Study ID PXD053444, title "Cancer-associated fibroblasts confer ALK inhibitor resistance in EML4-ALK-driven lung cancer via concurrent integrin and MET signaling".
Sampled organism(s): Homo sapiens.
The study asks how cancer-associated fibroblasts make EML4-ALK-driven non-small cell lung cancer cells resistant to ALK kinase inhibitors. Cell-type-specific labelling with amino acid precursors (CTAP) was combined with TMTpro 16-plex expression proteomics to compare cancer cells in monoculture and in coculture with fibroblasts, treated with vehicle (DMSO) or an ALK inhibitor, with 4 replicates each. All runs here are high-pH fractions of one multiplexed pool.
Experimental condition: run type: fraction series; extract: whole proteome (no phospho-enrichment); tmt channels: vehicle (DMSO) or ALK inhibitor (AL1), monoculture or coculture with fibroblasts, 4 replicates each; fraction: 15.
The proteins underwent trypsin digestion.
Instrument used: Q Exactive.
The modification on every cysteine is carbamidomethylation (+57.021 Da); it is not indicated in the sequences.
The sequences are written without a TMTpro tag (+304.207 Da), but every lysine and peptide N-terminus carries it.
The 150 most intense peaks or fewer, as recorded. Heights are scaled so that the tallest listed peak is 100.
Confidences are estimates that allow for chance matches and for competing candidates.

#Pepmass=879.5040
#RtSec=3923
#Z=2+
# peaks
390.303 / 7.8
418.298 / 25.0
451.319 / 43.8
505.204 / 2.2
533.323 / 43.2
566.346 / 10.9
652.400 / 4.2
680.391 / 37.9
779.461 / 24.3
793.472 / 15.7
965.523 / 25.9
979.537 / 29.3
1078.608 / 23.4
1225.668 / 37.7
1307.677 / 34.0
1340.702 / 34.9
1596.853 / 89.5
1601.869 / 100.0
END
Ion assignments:
451.32: y1 +K
566.35: y2 +D
793.47: y4 +LN
979.54: y6 +GE
1225.67: y8 +FV
1340.70: y9 +D
418.30: b1 +I
533.32: b2 +D
680.39: b3 +F
779.46: b4 +V
965.52: b6 +GE
1078.61: b7 +L
1307.68: b9 +ND
390.30: a1
652.40: a3
Best match: IDFVGELNDK
ID confidence: high
Alternative assignments: none close
Modifications: only the fixed ones
Chemical formula: C67[13C]14H130N14[15N]4O24
Monoisotopic mass: 1756.9856 Da
Intensity explained: 67%
Backbone bonds with an ion: 8 of 9
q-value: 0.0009
Residues the ladder does not order: G5-E6